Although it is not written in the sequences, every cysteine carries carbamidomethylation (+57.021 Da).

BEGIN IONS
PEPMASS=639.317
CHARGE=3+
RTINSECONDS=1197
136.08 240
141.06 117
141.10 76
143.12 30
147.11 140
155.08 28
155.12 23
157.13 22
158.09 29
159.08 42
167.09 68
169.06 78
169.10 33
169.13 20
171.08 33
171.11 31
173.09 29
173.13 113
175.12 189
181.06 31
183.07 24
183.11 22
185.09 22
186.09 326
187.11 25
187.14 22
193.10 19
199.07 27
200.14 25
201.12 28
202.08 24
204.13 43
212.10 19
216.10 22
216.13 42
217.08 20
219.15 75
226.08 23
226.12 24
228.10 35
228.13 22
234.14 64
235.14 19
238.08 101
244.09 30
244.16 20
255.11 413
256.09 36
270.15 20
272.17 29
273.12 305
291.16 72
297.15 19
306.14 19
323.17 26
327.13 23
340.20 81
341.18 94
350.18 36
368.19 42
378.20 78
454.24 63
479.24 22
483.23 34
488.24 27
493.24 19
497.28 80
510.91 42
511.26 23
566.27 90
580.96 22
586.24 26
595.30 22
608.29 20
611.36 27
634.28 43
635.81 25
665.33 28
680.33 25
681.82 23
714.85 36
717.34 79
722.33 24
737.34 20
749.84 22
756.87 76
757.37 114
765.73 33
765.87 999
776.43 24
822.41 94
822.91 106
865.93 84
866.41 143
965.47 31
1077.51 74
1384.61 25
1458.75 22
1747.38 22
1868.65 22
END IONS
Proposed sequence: ANSLPAERPEGEVSTSGSK 99%
Modifications: none; Molecular formula: C78H130N24O32; Calculated mass: 1914.9283 Da; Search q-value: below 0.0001; Protein match: Suppressor of forked domain-containing protein (PHATRDRAFT_45697, B7FYK1); Precursor neutral mass: 1914.929 Da; Stretches of unproven order: A1-N2, E7-V13
Peak identities: 141.10 [int PA-CO], 147.11 [y1+], 158.09 [a2+], 169.06 [b2-NH3+], 169.10 [int PA], 173.13 [int SL-CO], 183.11 [int SL-H2O], 186.09 [b2+], 187.11 [int VS], 201.12 [int SL], 202.08 [int NS], 216.13 [y2-H2O+], 234.14 [y2+], 255.11 [b3-H2O+], 256.09 [b3-NH3+], 273.12 [b3+], 291.16 [y3+], 368.19 [b4-H2O+], 378.20 [y4+], 454.24 [int PAER], 479.24 [y5+], 566.27 [y6+], 608.29 [y12-H2O++], 665.33 [b7-H2O+], 680.33 [int PAERPE], 681.82 [y13++], 717.34 [y14++], 756.87 [y15-H2O++], 757.37 [y15-H2O++ isotope], 765.87 [y15++], 822.41 [y16++], 822.91 [y16++ isotope], 865.93 [y17++]

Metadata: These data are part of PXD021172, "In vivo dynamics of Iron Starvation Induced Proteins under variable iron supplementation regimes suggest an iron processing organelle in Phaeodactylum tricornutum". Sample origin: Phaeodactylum tricornutum. Sample conditions: material: cells. Proteolysis was carried out with trypsin. Acquired on Q Exactive Plus.